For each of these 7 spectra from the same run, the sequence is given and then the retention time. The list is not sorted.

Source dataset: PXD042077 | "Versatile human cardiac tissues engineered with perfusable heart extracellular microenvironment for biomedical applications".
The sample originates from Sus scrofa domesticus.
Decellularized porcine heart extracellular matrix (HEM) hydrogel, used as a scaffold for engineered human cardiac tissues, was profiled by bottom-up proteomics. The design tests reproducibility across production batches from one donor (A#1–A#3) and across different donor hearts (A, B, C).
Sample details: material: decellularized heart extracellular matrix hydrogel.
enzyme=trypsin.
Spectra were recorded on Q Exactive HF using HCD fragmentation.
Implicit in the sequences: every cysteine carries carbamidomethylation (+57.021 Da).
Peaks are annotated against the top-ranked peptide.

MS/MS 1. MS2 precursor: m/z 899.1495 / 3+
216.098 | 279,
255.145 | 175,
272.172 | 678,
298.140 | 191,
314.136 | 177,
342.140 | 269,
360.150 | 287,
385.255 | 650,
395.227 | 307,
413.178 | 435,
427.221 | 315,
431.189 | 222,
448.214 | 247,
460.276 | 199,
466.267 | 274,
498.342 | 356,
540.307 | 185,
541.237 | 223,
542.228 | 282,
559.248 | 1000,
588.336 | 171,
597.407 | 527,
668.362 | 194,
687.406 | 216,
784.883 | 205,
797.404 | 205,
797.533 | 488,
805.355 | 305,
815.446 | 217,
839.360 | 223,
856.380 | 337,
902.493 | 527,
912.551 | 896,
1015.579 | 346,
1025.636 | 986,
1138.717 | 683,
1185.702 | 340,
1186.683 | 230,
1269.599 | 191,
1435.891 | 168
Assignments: y4 at 460.276, y5 +Q at 588.336, y6 +V at 687.406, y8 +SQ at 902.493, y9 +L at 1015.579, b3 +SPE at 314.136, b4 +I at 427.221, b5 +L at 540.307, b6 +Q at 668.362, b7 +E at 797.404, b11 at 1269.599
Possible identities: {"SPEILQESQQELQGLLSQVQALEK": "90%"}
Retention time: 51.7 min

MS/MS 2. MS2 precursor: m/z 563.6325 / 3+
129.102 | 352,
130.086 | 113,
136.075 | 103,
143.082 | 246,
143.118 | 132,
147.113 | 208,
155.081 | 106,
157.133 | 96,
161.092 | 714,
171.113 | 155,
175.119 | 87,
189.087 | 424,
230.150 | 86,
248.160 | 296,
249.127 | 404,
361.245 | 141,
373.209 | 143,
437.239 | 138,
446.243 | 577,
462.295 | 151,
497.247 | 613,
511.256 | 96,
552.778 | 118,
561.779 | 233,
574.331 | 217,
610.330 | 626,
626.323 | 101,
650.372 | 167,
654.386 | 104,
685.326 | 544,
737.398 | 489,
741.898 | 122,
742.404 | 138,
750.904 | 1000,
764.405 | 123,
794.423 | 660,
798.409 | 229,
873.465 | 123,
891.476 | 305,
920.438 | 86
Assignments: y1 +K at 147.113, y2 +T at 248.160, y3 +L at 361.245, y4 +T at 462.295, y6 +ST at 650.372, y7 +S at 737.398, y8 +G at 794.423, y9 +P at 891.476, y9(2+) at 446.243, y15(2+) at 750.904, b2 +TS at 189.087, b7 at 685.326, b8 +L at 798.409, y1-H2O at 129.102, y1-NH3 at 130.086, y2-H2O at 230.150, y9-H2O at 873.465, y9-H2O(2+) at 437.239, y15-H2O(2+) at 741.898, b11-H2O(2+) at 511.256, a2 at 161.092, internal-PG at 155.081, internal-PGRAD at 497.247, internal-PGRADL at 610.330, y15-H2O(2+) iso1 at 742.404
Possible identities: {"TSPGRADLPGSSTTLTK": "99%"}
Retention time: 30.5 min

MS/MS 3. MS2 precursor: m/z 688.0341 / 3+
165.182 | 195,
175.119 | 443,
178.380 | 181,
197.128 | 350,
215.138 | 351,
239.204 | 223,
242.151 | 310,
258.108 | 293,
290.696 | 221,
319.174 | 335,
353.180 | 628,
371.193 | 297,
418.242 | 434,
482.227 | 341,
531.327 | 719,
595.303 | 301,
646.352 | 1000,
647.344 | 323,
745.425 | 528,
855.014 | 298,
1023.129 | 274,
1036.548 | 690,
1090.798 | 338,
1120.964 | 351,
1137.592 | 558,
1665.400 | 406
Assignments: y1 +R at 175.119, y3 +SG at 319.174, y4 +V at 418.242, y5 +L at 531.327, y6 +D at 646.352, y7 +V at 745.425, y10 +GSF at 1036.548, y11 +T at 1137.592, b3 +EIQ at 371.193, b3-H2O at 353.180, b4-H2O at 482.227, b5-H2O at 595.303, a2 at 215.138, internal-IQ at 242.151, internal-QE at 258.108
Possible identities: {"EIQEIQALTGSFVDLVSGR": "99%"}
Retention time: 51.1 min

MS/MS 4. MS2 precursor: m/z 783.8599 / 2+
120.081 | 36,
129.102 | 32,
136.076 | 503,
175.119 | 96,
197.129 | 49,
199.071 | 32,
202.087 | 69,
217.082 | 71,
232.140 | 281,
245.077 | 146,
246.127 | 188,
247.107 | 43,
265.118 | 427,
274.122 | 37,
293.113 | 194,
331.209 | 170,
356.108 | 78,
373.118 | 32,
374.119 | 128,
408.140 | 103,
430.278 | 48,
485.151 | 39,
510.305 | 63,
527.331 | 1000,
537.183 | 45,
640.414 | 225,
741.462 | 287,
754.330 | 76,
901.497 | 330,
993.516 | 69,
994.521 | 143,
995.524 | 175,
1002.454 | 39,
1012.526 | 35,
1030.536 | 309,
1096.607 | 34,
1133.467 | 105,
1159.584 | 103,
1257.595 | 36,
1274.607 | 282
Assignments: y1 +R at 175.119, y2 +G at 232.140, y3 +V at 331.209, y4 +V at 430.278, y5 +P at 527.331, y6 +L at 640.414, y7 +T at 741.462, y8 +C at 901.497, y9 +E at 1030.536, y10 +E at 1159.584, y11 +D at 1274.607, b2 +YE at 293.113, b3 +D at 408.140, b4 +E at 537.183, y5-NH3 at 510.305, y9-H2O at 1012.526, a2 at 265.118, internal-PV at 197.129, internal-ED-CO at 217.082, internal-ED at 245.077, internal-EDE-H2O at 356.108, internal-EDE at 374.119, Y immonium at 136.076
Possible identities: {"YEDEECTLPVVGR": "99%"}
Retention time: 37.2 min

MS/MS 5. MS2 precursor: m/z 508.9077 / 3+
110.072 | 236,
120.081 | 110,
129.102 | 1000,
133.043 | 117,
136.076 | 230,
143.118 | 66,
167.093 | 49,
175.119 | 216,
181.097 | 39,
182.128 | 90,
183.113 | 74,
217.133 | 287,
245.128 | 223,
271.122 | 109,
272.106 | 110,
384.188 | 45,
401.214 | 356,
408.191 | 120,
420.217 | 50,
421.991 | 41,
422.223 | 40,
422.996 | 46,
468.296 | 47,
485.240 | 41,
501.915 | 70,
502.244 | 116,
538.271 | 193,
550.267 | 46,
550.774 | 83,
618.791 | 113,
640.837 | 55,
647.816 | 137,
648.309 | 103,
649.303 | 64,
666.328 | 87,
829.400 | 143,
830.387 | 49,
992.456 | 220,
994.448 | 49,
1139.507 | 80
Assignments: y1 +R at 175.119, y3 +PE at 401.214, y4 +H at 538.271, y5 +Q at 666.328, y6 +Y at 829.400, y7 +Y at 992.456, y8 +F at 1139.507, y9(2+) +P at 618.791, y3-NH3 at 384.188, y5-H2O at 648.309, y5-NH3 at 649.303, b2-H2O at 271.122, b2-NH3 at 272.106, a1 at 133.043, internal-PF-CO at 217.133, internal-PF at 245.128, internal-PFY at 408.191, H immonium at 110.072, F immonium at 120.081, Y immonium at 136.076
Possible identities: {"CKPFYYQHPER": "98%"}
Retention time: 28.0 min

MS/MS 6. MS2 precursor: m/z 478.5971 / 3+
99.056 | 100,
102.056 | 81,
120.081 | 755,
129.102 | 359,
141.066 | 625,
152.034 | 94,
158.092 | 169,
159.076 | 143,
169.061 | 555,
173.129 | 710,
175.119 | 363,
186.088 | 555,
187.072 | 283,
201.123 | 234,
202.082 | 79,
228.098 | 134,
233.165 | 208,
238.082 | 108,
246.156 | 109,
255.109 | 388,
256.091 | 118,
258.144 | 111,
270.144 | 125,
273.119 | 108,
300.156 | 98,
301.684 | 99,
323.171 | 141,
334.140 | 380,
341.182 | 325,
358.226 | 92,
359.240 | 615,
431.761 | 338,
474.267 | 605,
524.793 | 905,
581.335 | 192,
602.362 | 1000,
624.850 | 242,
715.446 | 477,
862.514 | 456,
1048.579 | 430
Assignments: y1 +R at 175.119, y2 +A at 246.156, y3 +L at 359.240, y4 +D at 474.267, y5 +K at 602.362, y5(2+) at 301.684, y6 +I at 715.446, y6(2+) at 358.226, y7 +F at 862.514, y7(2+) at 431.761, y9 +GE at 1048.579, y9(2+) at 524.793, y10(2+) +L at 581.335, y11(2+) +S at 624.850, b2 +AN at 186.088, b3 +S at 273.119, b2-NH3 at 169.061, b3-H2O at 255.109, b3-NH3 at 256.091, a2 at 158.092, internal-GE-CO at 159.076, internal-SL-CO at 173.129, internal-GE at 187.072, internal-SL at 201.123, internal-NS at 202.082, internal-SLG at 258.144, internal-LGE at 300.156, internal-GEF at 334.140, E immonium at 102.056, F immonium at 120.081
Possible identities: {"ANSLGEFIKDLAR": "99%"}
Retention time: 41.8 min

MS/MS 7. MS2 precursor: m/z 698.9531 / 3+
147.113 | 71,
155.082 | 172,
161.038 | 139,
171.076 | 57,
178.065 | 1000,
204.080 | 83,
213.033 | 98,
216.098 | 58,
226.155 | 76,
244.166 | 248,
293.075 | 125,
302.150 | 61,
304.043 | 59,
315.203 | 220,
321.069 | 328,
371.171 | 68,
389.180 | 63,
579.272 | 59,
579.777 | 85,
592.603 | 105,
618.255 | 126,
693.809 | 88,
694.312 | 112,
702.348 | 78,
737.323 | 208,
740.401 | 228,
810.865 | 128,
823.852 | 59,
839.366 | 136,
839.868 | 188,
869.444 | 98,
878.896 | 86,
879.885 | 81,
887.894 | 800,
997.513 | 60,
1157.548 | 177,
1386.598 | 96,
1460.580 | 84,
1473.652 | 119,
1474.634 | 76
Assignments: y1 +K at 147.113, y2 +P at 244.166, y3 +A at 315.203, y7 at 740.401, y8 +E at 869.444, y9 +Q at 997.513, y10 +C at 1157.548, y10(2+) at 579.272, y13 +GGD at 1386.598, y13(2+) at 693.809, y14 +S at 1473.652, y14(2+) at 737.323, y15(2+) +F at 810.865, y16(2+) +G at 839.366, y17(2+) +P at 887.894, b2 +CC at 321.069, y2-H2O at 226.155, y17-H2O(2+) at 878.896, a2 at 293.075, internal-PG at 155.082, internal-PGF at 302.150, internal-PGFS at 389.180, y10(2+) iso1 at 579.777, y13(2+) iso1 at 694.312, y16(2+) iso1 at 839.868
Possible identities: {"CCPGFSGGDCQEGPRDAPK": "99%"}
Retention time: 29.3 min